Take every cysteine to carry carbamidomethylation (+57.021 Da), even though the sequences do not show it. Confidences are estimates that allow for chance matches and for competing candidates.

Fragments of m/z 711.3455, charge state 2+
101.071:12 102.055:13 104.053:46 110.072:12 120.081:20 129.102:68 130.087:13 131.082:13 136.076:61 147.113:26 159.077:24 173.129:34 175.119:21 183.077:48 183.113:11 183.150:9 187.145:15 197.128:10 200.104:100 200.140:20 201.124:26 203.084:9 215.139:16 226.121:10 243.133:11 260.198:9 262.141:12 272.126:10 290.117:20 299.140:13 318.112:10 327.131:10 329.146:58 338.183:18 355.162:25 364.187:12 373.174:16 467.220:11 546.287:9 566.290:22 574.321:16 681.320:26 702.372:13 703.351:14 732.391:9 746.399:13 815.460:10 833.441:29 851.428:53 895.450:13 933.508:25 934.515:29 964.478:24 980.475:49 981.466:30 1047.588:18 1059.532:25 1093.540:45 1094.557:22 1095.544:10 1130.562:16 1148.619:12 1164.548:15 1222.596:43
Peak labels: 200.10 [b(2)]; 136.08 [immonium Y]; 329.15 [b(3)]; 851.43 [y(7)]; 980.48 [y(8)]; 183.08 [b(2)-NH3]; 1222.60 [y(10)]; 681.32 [y(5)]; 566.29 [y(4)]; 175.12 [y(1)]; 338.18 [y(2)]; 102.06 [immonium E]; 101.07 [immonium Q]; 467.22 [y(3)]
Putative peptide: AQELEGLDVEYR
Estimated confidence: high, 90%
PTMs: none; Calculated monoisotopic mass: 1420.6834 Da; Precursor error: -4.9 ppm; Matched intensity: 37%; Backbone bonds with an ion: 9 of 11; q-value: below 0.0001; Residues the ladder does not order: A1-Q2, G6-L7

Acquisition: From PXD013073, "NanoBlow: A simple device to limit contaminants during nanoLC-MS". Origin (species): Mus musculus. The sample: material: brain tryptic digest; dose: 100 ng peptide injected. Proteins were digested with trypsin. For these measurements the instrument was Q Exactive and fragmentation was done by HCD.